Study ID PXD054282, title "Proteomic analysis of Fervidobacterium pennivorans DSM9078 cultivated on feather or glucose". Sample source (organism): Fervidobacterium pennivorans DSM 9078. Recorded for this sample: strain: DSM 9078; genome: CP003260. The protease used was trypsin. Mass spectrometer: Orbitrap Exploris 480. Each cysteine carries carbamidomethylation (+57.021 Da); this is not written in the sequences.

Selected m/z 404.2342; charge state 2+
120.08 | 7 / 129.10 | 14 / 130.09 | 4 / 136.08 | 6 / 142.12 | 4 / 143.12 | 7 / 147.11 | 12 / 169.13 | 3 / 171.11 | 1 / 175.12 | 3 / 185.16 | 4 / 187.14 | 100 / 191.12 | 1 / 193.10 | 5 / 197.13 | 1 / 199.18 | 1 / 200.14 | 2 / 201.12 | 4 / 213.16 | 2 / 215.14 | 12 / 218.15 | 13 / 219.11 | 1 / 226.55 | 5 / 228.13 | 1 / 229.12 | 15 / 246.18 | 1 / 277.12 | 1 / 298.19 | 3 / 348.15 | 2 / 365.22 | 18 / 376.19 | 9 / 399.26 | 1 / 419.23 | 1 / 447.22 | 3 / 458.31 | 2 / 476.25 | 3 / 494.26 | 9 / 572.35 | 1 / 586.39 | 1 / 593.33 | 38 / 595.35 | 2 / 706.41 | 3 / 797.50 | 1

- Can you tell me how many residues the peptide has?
  7 amino acid residues.

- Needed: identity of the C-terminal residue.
  K (lysine).

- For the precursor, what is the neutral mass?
  Applying (m/z − 1.00728) × 2 yields 806.454 Da.

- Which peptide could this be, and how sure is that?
    TIVEFAK, high

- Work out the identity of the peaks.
  187.14 -> a2; 593.33 -> y5; 365.22 -> y3; 229.12 -> internal-VE; 129.10 -> y1-H2O; 218.15 -> y2; 147.11 -> y1; 215.14 -> b2; 376.19 -> internal-VEF; 494.26 -> y4; 120.08 -> Imm-F; 130.09 -> y1-NH3; 185.16 -> internal-IV-CO; 201.12 -> y2-NH3; 476.25 -> y4-H2O; 706.41 -> y6; 447.22 -> internal-VEFA; 200.14 -> y2-H2O; 213.16 -> internal-IV; 348.15 -> internal-EFA; 191.12 -> internal-FA-CO; 219.11 -> internal-FA; 197.13 -> b2-H2O; 277.12 -> internal-EF

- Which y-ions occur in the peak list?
  y1, y2, y3, y4, y5 and y6.

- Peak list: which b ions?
  b2.